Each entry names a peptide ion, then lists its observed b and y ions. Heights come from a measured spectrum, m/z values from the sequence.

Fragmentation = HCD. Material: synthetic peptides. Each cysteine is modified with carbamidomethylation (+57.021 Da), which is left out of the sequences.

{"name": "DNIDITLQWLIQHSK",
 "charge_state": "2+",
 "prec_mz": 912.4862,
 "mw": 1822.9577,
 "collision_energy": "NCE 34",
 "mz": [147.113, 230.077, 234.145, 343.161, 371.204, 458.188, 499.262, 571.272, 612.346, 672.320, 725.430, 911.510, 1039.568, 1152.652, 1253.700, 1366.784, 1481.811],
 "intensity": [99, 1000, 110, 288, 290, 464, 255, 45, 234, 64, 192, 331, 151, 193, 336, 86, 144],
 "assignment": ["y(1)", "b(2)", "y(2)", "b(3)", "y(3)", "b(4)", "y(4)", "b(5)", "y(5)", "b(6)", "y(6)", "y(7)", "y(8)", "y(9)", "y(10)", "y(11)", "y(12)"]}

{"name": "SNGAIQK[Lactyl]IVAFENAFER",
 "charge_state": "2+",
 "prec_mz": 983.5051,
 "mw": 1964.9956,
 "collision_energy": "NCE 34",
 "mz": [175.119, 202.082, 259.104, 304.162, 330.141, 443.225, 451.230, 522.267, 636.310, 765.353, 771.400, 912.421, 983.458, 983.552, 1082.526, 1195.611, 1395.727, 1523.785, 1636.869],
 "intensity": [301, 85, 269, 39, 273, 81, 57, 38, 199, 182, 109, 297, 687, 78, 1000, 636, 483, 375, 110],
 "assignment": ["y(1)", "b(2)", "b(3)", "y(2)", "b(4)", "b(5)", "y(3)", "y(4)", "y(5)", "y(6)", "b(7)", "y(7)", "y(8)", "b(9)", "y(9)", "y(10)", "y(11)", "y(12)", "y(13)"]}

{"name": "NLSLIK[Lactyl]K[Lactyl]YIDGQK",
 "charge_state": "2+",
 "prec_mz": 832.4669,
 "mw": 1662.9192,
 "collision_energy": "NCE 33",
 "mz": [147.113, 228.134, 275.171, 315.166, 332.193, 371.229, 428.250, 447.220, 541.334, 560.304, 562.303, 618.845, 723.367, 741.451, 923.483, 1123.599, 1236.683, 1349.767, 1436.800],
 "intensity": [244, 897, 54, 377, 534, 33, 187, 483, 63, 362, 98, 55, 722, 53, 859, 1000, 647, 263, 447],
 "assignment": ["y(1)", "b(2)", "y(2)", "b(3)", "y(3)", "b(6)++", "b(4)", "y(4)", "b(5)", "y(5)", "y(8)++", "y(9)++", "y(6)", "b(6)", "y(7)", "y(8)", "y(9)", "y(10)", "y(11)"]}

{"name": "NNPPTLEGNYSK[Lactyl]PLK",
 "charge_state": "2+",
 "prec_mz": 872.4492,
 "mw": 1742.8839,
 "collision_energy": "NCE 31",
 "mz": [147.113, 229.093, 260.197, 326.146, 357.250, 423.199, 524.246, 554.288, 557.366, 610.830, 637.330, 644.398, 661.354, 709.880, 758.406, 766.373, 807.461, 921.504, 937.437, 978.525, 1107.568, 1187.533, 1220.652, 1321.700, 1387.649, 1418.753, 1515.805, 1597.786],
 "intensity": [113, 205, 18, 70, 316, 12, 12, 4, 41, 4, 7, 32, 11, 107, 1000, 2, 28, 26, 3, 110, 105, 1, 56, 23, 1, 139, 58, 1],
 "assignment": ["y(1)", "b(2)", "y(2)", "b(3)", "y(3)", "b(4)", "b(5)", "y(9)++", "y(4)", "y(10)++", "b(6)", "y(5)", "y(11)++", "y(12)++", "y(13)++", "b(7)", "y(6)", "y(7)", "b(9)", "y(8)", "y(9)", "b(11)", "y(10)", "y(11)", "b(12)", "y(12)", "y(13)", "b(14)"]}

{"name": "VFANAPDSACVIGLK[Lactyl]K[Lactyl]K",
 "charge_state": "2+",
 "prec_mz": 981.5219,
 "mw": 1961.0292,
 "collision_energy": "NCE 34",
 "mz": [147.113, 247.144, 318.181, 347.229, 432.224, 503.261, 547.345, 660.429, 715.341, 717.451, 830.535, 929.603],
 "intensity": [92, 598, 237, 490, 147, 305, 546, 139, 50, 1000, 466, 214],
 "assignment": ["y(1)", "b(2)", "b(3)", "y(2)", "b(4)", "b(5)", "y(3)", "y(4)", "b(7)", "y(5)", "y(6)", "y(7)"]}

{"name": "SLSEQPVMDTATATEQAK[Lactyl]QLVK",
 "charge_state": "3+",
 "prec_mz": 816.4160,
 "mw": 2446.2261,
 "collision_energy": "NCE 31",
 "mz": [147.113, 180.136, 201.123, 244.166, 246.181, 288.155, 359.265, 417.198, 487.324, 508.293, 545.257, 594.335, 642.309, 680.378, 687.440, 741.378, 758.477, 872.418, 886.536, 987.445, 1015.578, 1088.493, 1116.626, 1180.604, 1187.663, 1288.711, 1331.615, 1460.796, 1706.863],
 "intensity": [1000, 22, 633, 147, 204, 470, 189, 174, 350, 7, 266, 19, 262, 55, 160, 135, 215, 30, 443, 109, 194, 115, 642, 111, 83, 77, 74, 24, 20],
 "assignment": ["y(1)", "y(3)++", "b(2)", "y(4)++", "y(2)", "b(3)", "y(3)", "b(4)", "y(4)", "y(8)++", "b(5)", "y(10)++", "b(6)", "y(12)++", "y(5)", "b(7)", "y(6)", "b(8)", "y(7)", "b(9)", "y(8)", "b(10)", "y(9)", "y(21)++", "y(10)", "y(11)", "b(13)", "y(13)", "y(15)"]}

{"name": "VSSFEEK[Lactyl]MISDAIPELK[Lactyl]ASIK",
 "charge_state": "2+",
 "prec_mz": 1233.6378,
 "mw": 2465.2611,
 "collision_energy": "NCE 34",
 "mz": [147.113, 187.108, 260.197, 274.140, 347.229, 418.266, 550.251, 618.382, 679.293, 731.466, 794.437, 860.509, 879.409, 957.562, 1010.450, 1070.646, 1123.534, 1141.683, 1256.710, 1343.742, 1396.630, 1456.826, 1587.866, 1787.982],
 "intensity": [39, 16, 17, 9, 70, 142, 25, 154, 22, 107, 14, 21, 75, 1000, 65, 120, 30, 124, 87, 353, 11, 150, 113, 26],
 "assignment": ["y(1)", "b(2)", "y(2)", "b(3)", "y(3)", "y(4)", "b(5)", "y(5)", "b(6)", "y(6)", "y(14)++", "y(7)", "b(7)", "y(8)", "b(8)", "y(9)", "b(9)", "y(10)", "y(11)", "y(12)", "b(12)", "y(13)", "y(14)", "y(15)"]}

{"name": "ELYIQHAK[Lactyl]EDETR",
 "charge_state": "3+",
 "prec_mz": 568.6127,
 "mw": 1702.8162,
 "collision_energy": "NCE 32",
 "mz": [175.119, 243.134, 276.167, 405.209, 428.222, 520.236, 529.249, 593.278, 649.279, 649.820, 650.314, 714.836, 731.352, 849.395, 920.432, 1057.491, 1185.549, 1298.634, 1428.664],
 "intensity": [1000, 206, 542, 253, 78, 556, 597, 141, 170, 424, 506, 105, 557, 235, 680, 285, 51, 12, 8],
 "assignment": ["y(1)", "b(2)", "y(2)", "y(3)", "b(7)++", "y(4)", "y(8)++", "y(9)++", "y(5)", "y(10)++", "b(10)++", "b(11)++", "y(11)++", "y(6)", "y(7)", "y(8)", "y(9)", "y(10)", "b(11)"]}

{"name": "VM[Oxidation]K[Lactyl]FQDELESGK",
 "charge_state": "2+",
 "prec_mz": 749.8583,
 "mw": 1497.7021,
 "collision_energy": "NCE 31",
 "mz": [147.113, 204.134, 247.111, 291.166, 420.209, 447.227, 533.293, 540.258, 594.296, 626.806, 662.336, 700.324, 722.354, 777.362, 905.421, 966.424, 1052.490, 1079.508, 1252.606],
 "intensity": [482, 308, 670, 607, 310, 601, 185, 57, 101, 123, 318, 240, 257, 295, 703, 48, 717, 35, 1000],
 "assignment": ["y(1)", "y(2)", "b(2)", "y(3)", "y(4)", "b(3)", "y(5)", "b(8)++", "b(4)", "y(10)++", "y(6)", "y(11)++", "b(5)", "y(7)", "y(8)", "b(7)", "y(9)", "b(8)", "y(10)"]}

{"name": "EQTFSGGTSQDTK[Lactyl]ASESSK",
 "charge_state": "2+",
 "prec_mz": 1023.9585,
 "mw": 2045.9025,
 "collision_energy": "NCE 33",
 "mz": [147.113, 234.145, 258.108, 321.177, 359.156, 450.219, 537.251, 608.289, 808.405, 909.452, 1152.538, 1239.570, 1340.618, 1397.639, 1454.661, 1541.693],
 "intensity": [272, 323, 455, 464, 217, 326, 896, 1000, 493, 579, 191, 426, 310, 294, 470, 695],
 "assignment": ["y(1)", "y(2)", "b(2)", "y(3)", "b(3)", "y(4)", "y(5)", "y(6)", "y(7)", "y(8)", "y(10)", "y(11)", "y(12)", "y(13)", "y(14)", "y(15)"]}

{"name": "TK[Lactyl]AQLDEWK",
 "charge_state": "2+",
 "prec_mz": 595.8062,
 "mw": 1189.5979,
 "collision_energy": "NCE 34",
 "mz": [147.113, 302.171, 333.192, 373.208, 445.224, 462.235, 501.267, 545.282, 577.262, 614.351, 690.346, 729.378, 818.404, 889.441, 1089.557],
 "intensity": [274, 479, 319, 187, 43, 111, 20, 63, 203, 21, 219, 26, 214, 1000, 51],
 "assignment": ["y(1)", "b(2)", "y(2)", "b(3)", "y(7)++", "y(3)", "b(4)", "y(8)++", "y(4)", "b(5)", "y(5)", "b(6)", "y(6)", "y(7)", "y(8)"]}

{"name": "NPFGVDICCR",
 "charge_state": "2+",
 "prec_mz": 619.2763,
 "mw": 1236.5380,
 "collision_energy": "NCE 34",
 "mz": [175.119, 212.103, 335.150, 359.171, 416.193, 495.180, 562.255, 608.264, 723.291, 822.360, 879.381, 1026.450],
 "intensity": [216, 82, 43, 74, 34, 154, 65, 368, 496, 127, 1000, 371],
 "assignment": ["y(1)", "b(2)", "y(2)", "b(3)", "b(4)", "y(3)", "y(9)++", "y(4)", "y(5)", "y(6)", "y(7)", "y(8)"]}